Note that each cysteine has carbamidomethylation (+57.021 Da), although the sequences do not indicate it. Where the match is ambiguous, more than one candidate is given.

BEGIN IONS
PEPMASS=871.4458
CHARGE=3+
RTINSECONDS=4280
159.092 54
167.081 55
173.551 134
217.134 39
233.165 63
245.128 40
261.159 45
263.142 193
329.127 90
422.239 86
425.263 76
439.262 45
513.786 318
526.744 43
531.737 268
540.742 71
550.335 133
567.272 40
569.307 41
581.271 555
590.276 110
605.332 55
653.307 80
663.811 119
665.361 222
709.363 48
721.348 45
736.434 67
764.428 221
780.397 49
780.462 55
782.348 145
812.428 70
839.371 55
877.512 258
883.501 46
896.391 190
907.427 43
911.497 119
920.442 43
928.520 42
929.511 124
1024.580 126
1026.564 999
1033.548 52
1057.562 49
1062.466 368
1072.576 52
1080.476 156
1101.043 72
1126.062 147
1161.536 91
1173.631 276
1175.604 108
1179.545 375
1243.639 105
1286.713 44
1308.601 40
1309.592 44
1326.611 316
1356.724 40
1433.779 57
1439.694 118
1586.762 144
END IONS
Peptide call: CPAPNLEGGPSVFIFPPNIKDVLM (0.80); PCAPNLEGGPSVFIFPPNIKDVLM (0.20)
The peaks leave doubt about the order of one residue pair.
Peak annotations, taking the likeliest candidate: FP-CO internal at 217.134; FI-CO internal at 233.165; FP internal at 245.128; FI internal at 261.159; y2 at 263.142; b3 at 329.127; PPNI internal at 422.239; y9++ at 513.786; PPNIK internal at 550.335; y5 at 605.332; b6 at 653.307; PPNIKD internal at 665.361; b7 at 782.348; b8 at 839.371; b9 at 896.391; y8-H2O at 911.497; y8 at 929.511; y9 at 1026.564; b11-H2O at 1062.466; b11 at 1080.476; b21++ at 1126.062; b12-H2O at 1161.536; y10 at 1173.631; b22++ at 1175.604; b12 at 1179.545; y11 at 1286.713; b13-H2O at 1308.601; b13-NH3 at 1309.592; b13 at 1326.611; y12 at 1433.779; b14 at 1439.694; b15 at 1586.762

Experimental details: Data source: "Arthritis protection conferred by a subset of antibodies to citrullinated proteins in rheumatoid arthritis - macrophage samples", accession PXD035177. The sample was sourced from Mus musculus. Experimental condition: material: macrophage protein extract; treatment: LPS stimulation overnight; dose: 500 ng/ml LPS; extract: immunoprecipitation with biotinylated monoclonal antibody. Proteins were subjected to digestion with trypsin. Instrument used: Orbitrap Fusion Lumos. Fragmentation used: HCD.